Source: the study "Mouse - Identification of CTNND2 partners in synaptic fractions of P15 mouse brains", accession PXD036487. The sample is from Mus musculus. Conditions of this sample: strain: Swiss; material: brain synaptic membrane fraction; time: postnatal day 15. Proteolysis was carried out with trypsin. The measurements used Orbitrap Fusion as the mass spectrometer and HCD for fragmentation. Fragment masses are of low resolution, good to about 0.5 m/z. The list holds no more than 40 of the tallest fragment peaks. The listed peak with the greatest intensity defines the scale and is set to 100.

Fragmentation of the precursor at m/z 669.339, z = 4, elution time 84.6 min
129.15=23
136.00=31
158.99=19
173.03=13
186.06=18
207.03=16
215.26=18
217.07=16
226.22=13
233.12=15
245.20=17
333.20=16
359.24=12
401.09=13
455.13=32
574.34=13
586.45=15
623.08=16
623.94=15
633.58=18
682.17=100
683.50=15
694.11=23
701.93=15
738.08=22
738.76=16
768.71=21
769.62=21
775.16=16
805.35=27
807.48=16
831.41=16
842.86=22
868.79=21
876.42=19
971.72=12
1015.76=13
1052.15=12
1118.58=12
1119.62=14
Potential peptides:
#1 ANFIEADKYFLPFELACQSKSPR 0.99
Monoisotopic mass: 2673.3261 Da; Share of listed intensity explained: 43%; Backbone bonds with an ion: 11 of 22; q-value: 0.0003; Source protein: Brefeldin A-inhibited guanine nucleotide-exchange protein 2 (Arfgef2, A2A5R2); Residues: 60-82; Taxon: Mus musculus; Neutral mass: 2673.327 Da; Order taken from the database: I4-F10, E14-L15, C17-Q18, S19-K20, S21-R23
Ions assigned:
129.15=23 unknown
136.00=31 Imm-Y
158.99=19 unknown
173.03=13 unknown
186.06=18 b2
207.03=16 unknown
215.26=18 unknown
217.07=16 unknown
226.22=13 unknown
233.12=15 unknown
245.20=17 unknown
333.20=16 b3
359.24=12 y3
401.09=13 unknown
455.13=32 y12 3+
574.34=13 y5
586.45=15 unknown
623.08=16 unknown
623.94=15 unknown
633.58=18 y11 2+
682.17=100 y12 2+
683.50=15 unknown
694.11=23 unknown
701.93=15 unknown
738.08=22 unknown
738.76=16 y13 2+
768.71=21 unknown
769.62=21 unknown
775.16=16 unknown
805.35=27 y7
807.48=16 unknown
831.41=16 unknown
842.86=22 unknown
868.79=21 y22 3+
876.42=19 y8
971.72=12 unknown
1015.76=13 unknown
1052.15=12 unknown
1118.58=12 y10
1119.62=14 unknown